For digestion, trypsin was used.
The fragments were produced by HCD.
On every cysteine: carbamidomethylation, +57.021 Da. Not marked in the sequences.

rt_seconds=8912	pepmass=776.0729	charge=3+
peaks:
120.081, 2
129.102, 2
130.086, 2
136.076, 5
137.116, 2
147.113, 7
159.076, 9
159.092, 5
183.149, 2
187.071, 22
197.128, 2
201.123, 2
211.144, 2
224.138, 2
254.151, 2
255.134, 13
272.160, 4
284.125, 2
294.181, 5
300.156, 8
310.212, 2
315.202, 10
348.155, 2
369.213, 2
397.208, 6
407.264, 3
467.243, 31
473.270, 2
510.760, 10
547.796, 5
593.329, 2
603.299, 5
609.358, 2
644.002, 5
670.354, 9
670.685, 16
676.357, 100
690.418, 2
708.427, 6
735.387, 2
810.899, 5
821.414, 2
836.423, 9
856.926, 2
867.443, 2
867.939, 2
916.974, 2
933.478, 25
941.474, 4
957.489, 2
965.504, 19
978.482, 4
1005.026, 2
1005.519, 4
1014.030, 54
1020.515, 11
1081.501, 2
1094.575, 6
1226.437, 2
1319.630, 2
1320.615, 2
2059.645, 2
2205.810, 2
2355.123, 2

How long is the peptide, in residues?
23 residues long.

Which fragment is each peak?
m/z 129.102: y1-H2O
m/z 130.086: y1-NH3
m/z 147.113: y1
m/z 159.076: a2
m/z 183.149: internal LP-CO
m/z 187.071: b2
m/z 197.128: internal PV
m/z 201.123: y2-NH3
m/z 211.144: internal LP
m/z 272.160: a3
m/z 294.181: internal PPV
m/z 300.156: b3
m/z 310.212: internal PVL
m/z 315.202: y3
m/z 369.213: y4-NH3
m/z 397.208: b4
m/z 407.264: internal LPPV
m/z 467.243: y9²⁺
m/z 473.270: y5
m/z 510.760: y10²⁺
m/z 593.329: b6
m/z 603.299: y12²⁺
m/z 609.358: internal PPVLTT
m/z 676.357: y20³⁺
m/z 810.899: y16²⁺
m/z 836.423: y8
m/z 867.443: y17²⁺
m/z 867.939: y17²⁺+i
m/z 916.974: y18²⁺
m/z 933.478: y9
m/z 965.504: y19²⁺
m/z 1005.026: y20-H2O²⁺
m/z 1005.519: y20-NH3²⁺
m/z 1014.030: y20²⁺
m/z 1020.515: y10
m/z 1319.630: y13

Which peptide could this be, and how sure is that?
N(+0.98)ALPPVLTTVNGQSPPEHSAPAK
Reliability: 0.99